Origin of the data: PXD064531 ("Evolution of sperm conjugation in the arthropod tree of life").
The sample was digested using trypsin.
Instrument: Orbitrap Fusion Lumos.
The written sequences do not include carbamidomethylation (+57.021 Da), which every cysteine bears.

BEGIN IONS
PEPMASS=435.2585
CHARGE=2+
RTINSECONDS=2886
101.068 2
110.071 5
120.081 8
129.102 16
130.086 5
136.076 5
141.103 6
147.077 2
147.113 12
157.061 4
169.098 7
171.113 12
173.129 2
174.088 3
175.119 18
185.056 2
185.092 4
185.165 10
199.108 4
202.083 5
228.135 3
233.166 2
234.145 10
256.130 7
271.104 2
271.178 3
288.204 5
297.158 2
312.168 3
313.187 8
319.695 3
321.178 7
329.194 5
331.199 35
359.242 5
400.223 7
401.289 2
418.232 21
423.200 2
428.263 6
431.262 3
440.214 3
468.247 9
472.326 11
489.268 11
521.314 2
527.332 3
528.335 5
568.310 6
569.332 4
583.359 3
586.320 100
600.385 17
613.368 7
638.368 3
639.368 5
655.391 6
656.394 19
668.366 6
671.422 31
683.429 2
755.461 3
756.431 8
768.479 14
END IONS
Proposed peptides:
- LGIPASPSK - secure
Modified residues: none; Mass error: +0.7 ppm; Bonds covered: 8 of 8; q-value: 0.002; Precursor neutral mass: 868.502 Da; Termini: one end was not made by the enzyme; Order not fixed by the main ion series: none
Annotated peaks: y_1-H2O at 129.102, y_1-NH3 at 130.086, internal PA-CO at 141.103, y_1 at 147.113, internal PA at 169.098, b_2 at 171.113, internal SP at 185.092, y_2 at 234.145, internal PAS at 256.130, y_3-H2O at 313.187, y_3 at 331.199, y_4-H2O at 400.223, y_4 at 418.232, internal PASPS at 440.214, y_5 at 489.268, b_6-H2O at 521.314, y_6-H2O at 568.310, y_6 at 586.320, y_8 at 756.431